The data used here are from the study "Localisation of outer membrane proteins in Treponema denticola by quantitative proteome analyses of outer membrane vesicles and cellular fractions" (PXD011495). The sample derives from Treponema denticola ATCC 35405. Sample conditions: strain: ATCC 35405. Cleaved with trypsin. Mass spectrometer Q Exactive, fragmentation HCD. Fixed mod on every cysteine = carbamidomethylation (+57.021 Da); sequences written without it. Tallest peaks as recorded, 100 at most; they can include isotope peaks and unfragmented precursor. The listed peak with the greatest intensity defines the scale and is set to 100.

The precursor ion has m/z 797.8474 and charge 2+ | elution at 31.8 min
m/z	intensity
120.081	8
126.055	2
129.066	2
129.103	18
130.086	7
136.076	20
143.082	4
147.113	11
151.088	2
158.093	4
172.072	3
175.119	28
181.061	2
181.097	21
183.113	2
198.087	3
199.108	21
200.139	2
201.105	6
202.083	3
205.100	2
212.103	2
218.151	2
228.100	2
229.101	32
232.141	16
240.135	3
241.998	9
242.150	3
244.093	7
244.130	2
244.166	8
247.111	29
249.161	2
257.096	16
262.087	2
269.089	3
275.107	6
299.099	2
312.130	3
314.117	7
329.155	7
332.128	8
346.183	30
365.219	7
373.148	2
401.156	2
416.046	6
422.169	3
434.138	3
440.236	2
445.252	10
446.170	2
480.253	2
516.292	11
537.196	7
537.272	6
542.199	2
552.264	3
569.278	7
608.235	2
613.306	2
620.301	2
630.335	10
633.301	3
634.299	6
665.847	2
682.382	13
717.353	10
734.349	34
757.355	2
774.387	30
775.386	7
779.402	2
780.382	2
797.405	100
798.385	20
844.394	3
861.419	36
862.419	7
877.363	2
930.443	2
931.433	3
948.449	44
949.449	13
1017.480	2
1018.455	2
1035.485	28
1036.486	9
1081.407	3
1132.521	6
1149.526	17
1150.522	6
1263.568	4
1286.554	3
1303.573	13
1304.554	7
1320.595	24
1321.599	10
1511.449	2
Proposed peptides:
1) [Delta:H(2)C(2)]-TM[Oxidation]GNNSSSGSNAVNGR (confidence 85%)
Calculated mass: 1593.6801 Da; Precursor error: +0.1 ppm; Bonds covered: 13 of 15; Taxon: Treponema denticola; Measured neutral mass: 1593.680 Da
Fragment assignments: 175.12 is y1 +R, 232.14 is y2 +G, 346.18 is y3 +N, 445.25 is y4 +V, 516.29 is y5 +A, 630.34 is y6 +N, 774.39 is y8 +GS, 861.42 is y9 +S, 948.45 is y10 +S, 1035.49 is y11 +S, 1149.53 is y12 +N, 1263.57 is y13 +N, 1320.60 is y14 +G, 275.11 is b2 +[Delta:H(2)C(2)]-TM[Oxidation], 332.13 is b3 +G, 446.17 is b4 +N, 158.09 is y1-NH3, 329.16 is y3-NH3, 613.31 is y6-NH3, 757.36 is y8-NH3, 844.39 is y9-NH3, 930.44 is y10-H2O, 931.43 is y10-NH3, 1017.48 is y11-H2O, 1018.46 is y11-NH3, 1303.57 is y14-NH3, 257.10 is b2-H2O, 314.12 is b3-H2O, 542.20 is b5-H2O, 247.11 is a2, 172.07 is GN internal, 202.08 is NS internal, 373.15 is GNNS internal, 775.39 is y8 isotope, 862.42 is y9 isotope, 949.45 is y10 isotope, 1036.49 is y11 isotope, 1150.52 is y12 isotope, 1321.60 is y14 isotope